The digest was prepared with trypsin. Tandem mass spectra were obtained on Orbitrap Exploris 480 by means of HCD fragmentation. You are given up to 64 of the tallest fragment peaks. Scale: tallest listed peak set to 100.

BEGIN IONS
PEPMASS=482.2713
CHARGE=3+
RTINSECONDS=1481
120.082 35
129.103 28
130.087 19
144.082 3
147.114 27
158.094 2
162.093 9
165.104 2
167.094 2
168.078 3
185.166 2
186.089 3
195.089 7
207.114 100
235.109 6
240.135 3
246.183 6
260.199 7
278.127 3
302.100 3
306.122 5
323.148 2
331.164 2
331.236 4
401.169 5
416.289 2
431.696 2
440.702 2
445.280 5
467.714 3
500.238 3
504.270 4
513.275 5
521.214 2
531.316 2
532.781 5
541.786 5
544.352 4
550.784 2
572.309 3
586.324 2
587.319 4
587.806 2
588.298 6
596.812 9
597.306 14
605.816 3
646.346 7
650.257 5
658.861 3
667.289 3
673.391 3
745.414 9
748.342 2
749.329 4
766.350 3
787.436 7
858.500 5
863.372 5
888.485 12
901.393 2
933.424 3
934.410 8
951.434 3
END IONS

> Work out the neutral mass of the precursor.
With 1.00728 as the proton mass, (m/z − 1.00728) × 3 = 1443.792 Da.

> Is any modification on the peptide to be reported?
None.

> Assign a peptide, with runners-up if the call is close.
KSDQKLVDDAVVK
Match confidence: high, 99%
Could also be: none

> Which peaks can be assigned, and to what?
129.103,y1-H2O
130.087,y1-NH3
147.114,y1
246.183,y2
302.100,internal DDA
331.164,b3
401.169,internal VDDA
416.289,y4
531.316,y5
541.786,b10-H2O++
550.784,b10++
587.319,b5
646.346,y6
658.861,y12++
745.414,y7
858.500,y8

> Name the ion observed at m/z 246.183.
m/z 246.183 is identified as y2, representing the last 2 residues (VK), charge 1+.